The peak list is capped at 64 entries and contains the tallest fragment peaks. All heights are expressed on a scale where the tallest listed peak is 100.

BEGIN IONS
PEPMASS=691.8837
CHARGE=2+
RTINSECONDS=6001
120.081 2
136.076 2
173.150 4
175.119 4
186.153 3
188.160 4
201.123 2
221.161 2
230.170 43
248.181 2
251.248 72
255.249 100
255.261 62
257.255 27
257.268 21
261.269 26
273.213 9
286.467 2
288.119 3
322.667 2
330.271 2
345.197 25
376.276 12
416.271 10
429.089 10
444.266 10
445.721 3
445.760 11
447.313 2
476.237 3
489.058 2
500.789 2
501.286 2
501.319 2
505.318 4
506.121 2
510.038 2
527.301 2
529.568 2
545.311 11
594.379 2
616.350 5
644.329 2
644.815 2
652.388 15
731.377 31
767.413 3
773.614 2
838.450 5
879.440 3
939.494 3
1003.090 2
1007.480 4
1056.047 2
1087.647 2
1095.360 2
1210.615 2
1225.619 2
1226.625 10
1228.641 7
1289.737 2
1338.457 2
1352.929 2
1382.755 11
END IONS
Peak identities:
376.276,y1 +K(tmt)
505.318,y2 +E
652.388,y3 +F
767.413,y4 +D
616.350,b3 +EK(tmt)E
731.377,b4 +D
1007.480,b6 +FE
1382.755,parent
120.081,imm F
230.170,whole tag
Possible peptides:
#1 EK(tmt)EDFEK(tmt) - low, 40%
Precursor neutral mass: 1381.753 Da

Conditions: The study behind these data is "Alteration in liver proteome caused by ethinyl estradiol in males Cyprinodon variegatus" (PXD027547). Source species: Cyprinodon variegatus. The sample: run type: fraction series; material: liver; sex: male; TMT mix: 5 ethinyl estradiol 100 ng/L pools and 5 solvent control (DMSO) pools; time: 7 days exposure. Enzyme: trypsin. Spectra were acquired on LTQ Orbitrap Elite.